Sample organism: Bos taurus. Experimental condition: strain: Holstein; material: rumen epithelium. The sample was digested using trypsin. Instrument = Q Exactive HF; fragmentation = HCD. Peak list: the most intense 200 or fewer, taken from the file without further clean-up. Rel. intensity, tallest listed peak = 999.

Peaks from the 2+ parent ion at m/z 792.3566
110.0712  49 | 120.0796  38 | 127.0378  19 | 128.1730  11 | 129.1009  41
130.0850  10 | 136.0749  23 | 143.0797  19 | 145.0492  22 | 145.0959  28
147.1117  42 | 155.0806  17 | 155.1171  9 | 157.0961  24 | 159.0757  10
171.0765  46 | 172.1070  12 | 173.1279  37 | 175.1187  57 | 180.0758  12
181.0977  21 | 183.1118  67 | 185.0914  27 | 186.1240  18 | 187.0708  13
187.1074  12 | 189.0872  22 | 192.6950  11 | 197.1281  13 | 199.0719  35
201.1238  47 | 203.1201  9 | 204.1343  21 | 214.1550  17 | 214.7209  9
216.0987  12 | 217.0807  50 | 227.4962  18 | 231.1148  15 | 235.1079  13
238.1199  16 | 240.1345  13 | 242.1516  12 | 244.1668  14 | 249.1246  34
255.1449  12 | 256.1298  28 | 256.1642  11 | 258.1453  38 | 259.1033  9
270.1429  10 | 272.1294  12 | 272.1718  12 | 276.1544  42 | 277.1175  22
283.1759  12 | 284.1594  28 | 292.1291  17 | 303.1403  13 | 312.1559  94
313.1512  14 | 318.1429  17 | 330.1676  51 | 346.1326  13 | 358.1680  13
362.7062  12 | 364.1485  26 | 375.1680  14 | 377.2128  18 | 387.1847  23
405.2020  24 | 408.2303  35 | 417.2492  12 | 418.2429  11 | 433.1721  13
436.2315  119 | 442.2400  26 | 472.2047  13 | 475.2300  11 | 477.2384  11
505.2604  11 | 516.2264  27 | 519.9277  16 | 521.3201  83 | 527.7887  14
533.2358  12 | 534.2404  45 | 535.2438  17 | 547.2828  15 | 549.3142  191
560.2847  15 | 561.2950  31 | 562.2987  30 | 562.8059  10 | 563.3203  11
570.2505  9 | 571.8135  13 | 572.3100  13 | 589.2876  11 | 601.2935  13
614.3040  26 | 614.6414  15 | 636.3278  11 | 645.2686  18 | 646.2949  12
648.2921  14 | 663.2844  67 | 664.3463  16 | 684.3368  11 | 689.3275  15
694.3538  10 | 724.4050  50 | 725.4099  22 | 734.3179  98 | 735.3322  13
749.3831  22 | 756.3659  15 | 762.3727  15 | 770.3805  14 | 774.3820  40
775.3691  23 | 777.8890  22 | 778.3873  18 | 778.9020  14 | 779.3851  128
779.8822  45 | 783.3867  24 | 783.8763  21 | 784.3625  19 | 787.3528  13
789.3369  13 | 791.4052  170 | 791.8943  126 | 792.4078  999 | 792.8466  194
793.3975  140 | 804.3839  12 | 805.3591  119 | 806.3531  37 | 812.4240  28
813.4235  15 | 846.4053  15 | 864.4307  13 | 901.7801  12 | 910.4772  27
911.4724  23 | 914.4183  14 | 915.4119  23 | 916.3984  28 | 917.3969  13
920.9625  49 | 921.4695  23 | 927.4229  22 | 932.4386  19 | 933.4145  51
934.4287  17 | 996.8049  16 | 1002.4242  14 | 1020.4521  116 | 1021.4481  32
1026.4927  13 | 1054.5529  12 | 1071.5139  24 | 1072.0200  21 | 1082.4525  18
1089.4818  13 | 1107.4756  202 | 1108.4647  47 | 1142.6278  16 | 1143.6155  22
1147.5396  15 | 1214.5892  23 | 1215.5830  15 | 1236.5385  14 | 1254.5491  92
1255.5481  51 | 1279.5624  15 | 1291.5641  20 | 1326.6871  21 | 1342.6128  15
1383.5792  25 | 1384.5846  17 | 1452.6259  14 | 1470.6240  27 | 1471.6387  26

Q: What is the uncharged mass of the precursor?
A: 1582.699 Da, where the mass equals 2 times (m/z − 1.00728).

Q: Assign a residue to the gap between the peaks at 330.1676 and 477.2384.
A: The peaks are 147.0708 apart, matching phenylalanine (F) with residue mass 147.0684.

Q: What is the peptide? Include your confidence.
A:
1. LSEFSSQAAEEEEK | confident, 99%

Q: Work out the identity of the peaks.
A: 147.11 y1+, 276.15 y2+, 405.20 y3+, 534.24 y4+, 663.28 y5+, 734.32 y6+, 805.36 y7+, 933.41 y8+, 1020.45 y9+, 1107.48 y10+, 1254.55 y11+, 1383.58 y12+, 1470.62 y13+, 201.12 b2+, 330.17 b3+, 477.24 b4+, 129.10 y1-H2O+, 130.09 y1-NH3+, 258.15 y2-H2O+, 387.18 y3-H2O+, 516.23 y4-H2O+, 645.27 y5-H2O+, 787.35 y7-H2O+, 915.41 y8-H2O+, 916.40 y8-NH3+, 1002.42 y9-H2O+, 1089.48 y10-H2O+, 1236.54 y11-H2O+, 1452.63 y13-H2O+, 183.11 b2-H2O+, 312.16 b3-H2O+, 173.13 a2+, 364.15 int. SEF, 120.08 imm. F, 535.24 y4+ isotope, 917.40 y8-NH3+ isotope, 1021.45 y9+ isotope, 1255.55 y11+ isotope, 1384.58 y12+ isotope, 1471.64 y13+ isotope